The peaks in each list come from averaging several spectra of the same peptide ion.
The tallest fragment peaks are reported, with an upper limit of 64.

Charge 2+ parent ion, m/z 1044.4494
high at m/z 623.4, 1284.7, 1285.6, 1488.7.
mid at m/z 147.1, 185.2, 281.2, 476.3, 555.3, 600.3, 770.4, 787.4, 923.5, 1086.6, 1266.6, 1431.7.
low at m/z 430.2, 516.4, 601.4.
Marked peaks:
- 147.1: y1 +K
- 623.4: y5
- 923.5: y7 +NW
- 1086.6: y8 +Y
- 1284.7: y10 +PT
- 1431.7: y11 +F
- 1488.7: y12 +G
- 600.3: b5
- 476.3: y4-H2O
- 1266.6: y10-H2O
- 787.4: b7-NH3
- 601.4: b5 isotope
- 1285.6: y10 isotope
ID: NGQNWGFPTYNWEEMSK
Conf.: highly likely, 90%
Close rivals: none
PTMs: none
Chemical formula: C94H126N24O29S
Bond coverage: 7 of 16
Residues the ladder does not order: N1-W5, P8-T9, N11-W12, E13-S16

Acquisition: This sample is of Zea mays origin. Fragmentation method: HCD. Fragment masses are of low resolution, good to about 0.5 m/z.